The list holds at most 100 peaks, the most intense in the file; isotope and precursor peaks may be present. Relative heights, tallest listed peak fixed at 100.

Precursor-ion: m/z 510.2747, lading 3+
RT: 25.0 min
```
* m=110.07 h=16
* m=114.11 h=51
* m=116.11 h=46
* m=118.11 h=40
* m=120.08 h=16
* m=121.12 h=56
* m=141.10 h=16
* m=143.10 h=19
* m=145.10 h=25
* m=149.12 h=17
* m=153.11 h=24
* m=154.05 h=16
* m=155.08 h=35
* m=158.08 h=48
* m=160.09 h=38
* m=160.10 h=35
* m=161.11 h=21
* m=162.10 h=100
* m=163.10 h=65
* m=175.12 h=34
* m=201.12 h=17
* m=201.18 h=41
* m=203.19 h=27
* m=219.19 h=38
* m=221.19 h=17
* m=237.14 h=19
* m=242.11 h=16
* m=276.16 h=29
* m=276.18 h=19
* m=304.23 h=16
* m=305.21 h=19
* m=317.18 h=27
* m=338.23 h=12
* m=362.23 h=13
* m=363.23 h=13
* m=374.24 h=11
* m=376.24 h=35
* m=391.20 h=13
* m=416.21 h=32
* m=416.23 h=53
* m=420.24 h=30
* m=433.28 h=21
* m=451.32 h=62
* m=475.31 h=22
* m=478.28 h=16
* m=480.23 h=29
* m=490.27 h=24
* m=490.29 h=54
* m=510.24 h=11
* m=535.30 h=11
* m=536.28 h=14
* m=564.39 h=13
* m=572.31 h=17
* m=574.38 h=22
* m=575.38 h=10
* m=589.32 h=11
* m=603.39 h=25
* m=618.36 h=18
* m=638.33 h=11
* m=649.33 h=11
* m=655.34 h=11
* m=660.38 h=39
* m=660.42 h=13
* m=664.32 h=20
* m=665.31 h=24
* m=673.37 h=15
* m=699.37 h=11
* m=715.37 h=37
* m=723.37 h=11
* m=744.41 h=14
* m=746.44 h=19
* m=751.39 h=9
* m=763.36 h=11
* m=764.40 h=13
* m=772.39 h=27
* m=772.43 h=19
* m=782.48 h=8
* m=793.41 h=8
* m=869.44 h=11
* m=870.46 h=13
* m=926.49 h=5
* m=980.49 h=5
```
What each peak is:
| m/z | ion |
|---|---|
| 175.12 | y1 +R |
| 276.16 | y2 +T |
| 391.20 | y3 +D |
| 715.37 | y6 +PNL |
| 772.39 | y7 +G |
| 869.44 | y8 +P |
| 926.49 | y9 +G |
| 376.24 | b1 +(itraq8)-A |
| 433.28 | b2 +G |
| 490.29 | b3 +G |
| 603.39 | b4 +L |
| 575.38 | a4 |
| 305.21 | tag ion |
| 114.11 | reporter ion |
| 116.11 | reporter ion |
| 118.11 | reporter ion |
| 121.12 | reporter ion |
Best candidate: (itraq8)-AGGLGPGPNLDTR [0.90]
Mods: an iTRAQ 8-plex tag on the N-terminus; Molecular formula: C58[13C]7H109N20[15N]O21; Precursor mass error: -18.9 ppm; Bond coverage: 10 of 12; From protein: DERPC proline and glycine rich nuclear protein (DERPC, A0ABI7W1V4); Protein positions: 255-267; Species: Felis catus; Order not fixed by the main ion series: P8-L10

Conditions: The sample derives from Felis catus. The sample: time: 7 days post-infection. Digestion of the proteins employed trypsin. Data were collected on TripleTOF 5600.